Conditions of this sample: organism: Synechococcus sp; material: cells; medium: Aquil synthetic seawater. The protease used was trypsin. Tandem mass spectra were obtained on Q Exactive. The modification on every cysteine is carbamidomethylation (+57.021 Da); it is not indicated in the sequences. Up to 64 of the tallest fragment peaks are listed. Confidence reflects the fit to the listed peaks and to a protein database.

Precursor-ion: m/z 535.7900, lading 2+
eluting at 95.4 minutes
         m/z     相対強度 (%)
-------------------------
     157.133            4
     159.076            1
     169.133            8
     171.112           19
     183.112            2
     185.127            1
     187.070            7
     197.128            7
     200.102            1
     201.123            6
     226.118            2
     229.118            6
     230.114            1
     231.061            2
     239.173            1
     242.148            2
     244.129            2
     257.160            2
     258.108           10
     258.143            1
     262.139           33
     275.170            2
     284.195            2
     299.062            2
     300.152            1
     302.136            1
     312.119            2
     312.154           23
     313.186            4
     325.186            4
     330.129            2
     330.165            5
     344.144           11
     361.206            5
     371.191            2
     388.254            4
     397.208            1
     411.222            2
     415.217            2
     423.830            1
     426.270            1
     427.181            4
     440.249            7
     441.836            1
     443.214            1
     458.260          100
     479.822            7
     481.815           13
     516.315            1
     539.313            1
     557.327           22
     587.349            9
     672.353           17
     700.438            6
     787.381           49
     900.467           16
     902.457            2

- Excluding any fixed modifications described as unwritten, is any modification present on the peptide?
  No modification to report.

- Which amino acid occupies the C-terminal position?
  Lysine, written K.

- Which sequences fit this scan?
  - GLIDDVPVDK [secure, 99%]

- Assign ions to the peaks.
    169.133 int(VP-CO)
  171.112 b2
  197.128 int(VP)
  201.123 int(ID-CO)
  229.118 int(ID)
  231.061 int(DD)
  244.129 y2-H2O
  262.139 y2
  284.195 b3
  312.154 int(DVP)
  330.129 int(DDV)
  344.144 int(IDD)
  361.206 y3
  411.222 int(DVPV)
  427.181 int(DDVP)
  440.249 y4-H2O
  443.214 int(IDDV)
  458.260 y4
  539.313 y5-H2O
  557.327 y5
  672.353 y6
  787.381 y7
  900.467 y8
Likely also present: ADALIAQLQK, 2+, precursor 535.81. Ions: b2 187.070, b3 258.108, y2 275.170, b4 371.191, y3 388.254, y4 516.315, y5 587.349, y6 700.438